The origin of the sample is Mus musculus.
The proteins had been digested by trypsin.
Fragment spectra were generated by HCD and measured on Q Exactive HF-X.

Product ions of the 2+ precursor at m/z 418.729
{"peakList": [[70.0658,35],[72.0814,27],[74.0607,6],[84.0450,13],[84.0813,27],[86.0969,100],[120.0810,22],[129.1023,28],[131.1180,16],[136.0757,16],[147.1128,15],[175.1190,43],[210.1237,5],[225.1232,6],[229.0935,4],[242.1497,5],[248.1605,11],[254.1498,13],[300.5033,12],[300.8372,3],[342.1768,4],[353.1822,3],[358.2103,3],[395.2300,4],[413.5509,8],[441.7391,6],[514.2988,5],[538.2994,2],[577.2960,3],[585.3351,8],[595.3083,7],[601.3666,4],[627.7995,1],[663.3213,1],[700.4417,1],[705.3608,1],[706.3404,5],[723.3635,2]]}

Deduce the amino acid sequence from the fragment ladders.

A neutral mass of 835.443 Da follows from the precursor at m/z 418.729 with charge 2+.

y ions read from the C-terminal end; the starting point is water plus a proton (19.018):
y1 147.1128: +128.0950 = K
y2 248.1605: +101.0477 = T
y3 395.2300: +147.0695 = F
y5 595.3083: +200.0783 = a gap, perhaps A + E, or C + P
y6 723.3635: +128.0552 = Q
Intact peptide (MH+) less the final y ion: 113.09 = L/I

These singly charged ions give only part of the sequence: LQ[200.0783]FTK. Each L may be isoleucine.

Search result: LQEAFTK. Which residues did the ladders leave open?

200.0783 Da is EA, whose residues add up to 200.080.
Calculated mass 835.444 Da; observed 835.443 Da.

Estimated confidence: firm, 99%
Peak identities:
- immonium T, 74.0607
- immonium E-H2O, 84.0450
- immonium K-NH3, 84.0813
- immonium L/I, 86.0969
- immonium F, 120.0810
- y1-H2O+, 129.1023
- y1+, 147.1128
- b2-NH3+, 225.1232
- b2+, 242.1497
- y2+, 248.1605
- b3-H2O+, 353.1822
- y3+, 395.2300
- y5-H2O+, 577.2960
- y5+, 595.3083
- y6-H2O+, 705.3608
- y6-NH3+, 706.3404
- y6+, 723.3635